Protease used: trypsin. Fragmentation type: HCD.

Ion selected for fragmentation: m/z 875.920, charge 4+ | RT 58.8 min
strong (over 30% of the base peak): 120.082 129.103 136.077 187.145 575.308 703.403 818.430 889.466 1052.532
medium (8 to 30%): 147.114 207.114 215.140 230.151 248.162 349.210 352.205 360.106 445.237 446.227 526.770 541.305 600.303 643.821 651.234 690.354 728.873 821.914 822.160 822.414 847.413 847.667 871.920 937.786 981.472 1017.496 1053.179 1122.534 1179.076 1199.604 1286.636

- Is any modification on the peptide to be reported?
  No, nothing to report.

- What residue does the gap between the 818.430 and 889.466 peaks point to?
  The spacing comes out at 71.036. That corresponds to alanine (A), residue mass 71.037.

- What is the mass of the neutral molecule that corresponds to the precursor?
  The neutral mass is 3499.651 Da, from (m/z − 1.00728) × 4.

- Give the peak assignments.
  147.114 y1, 248.162 y2, 349.210 y3, 575.308 y5, 703.403 y6, 352.205 y6(2+), 818.430 y7, 889.466 y8, 445.237 y8(2+), 1052.532 y9, 526.770 y9(2+), 1199.604 y10, 600.303 y10(2+), 1286.636 y11, 643.821 y11(2+), 728.873 y13(2+), 821.914 y14(2+), 1122.534 y19(2+), 1179.076 y20(2+), 937.786 y24(3+), 446.227 b4, 690.354 b6, 981.472 b9, 129.103 y1-18, 230.151 y2-18, 541.305 b5-18, 187.145 int TL-28, 215.140 int TL, 360.106 int DDE, 120.082 imm F, 136.077 imm Y, 822.414 y14(2+) M+1

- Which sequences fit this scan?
  DTKTLMFGSYLDDEKNWGLSFYADKPETTK (firm, 99%)

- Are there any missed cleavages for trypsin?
  The peptide has 2, after K3 and K15.

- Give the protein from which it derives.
  Alpha-1-acid glycoprotein 2 (ORM2, P19652), residues 124 to 153.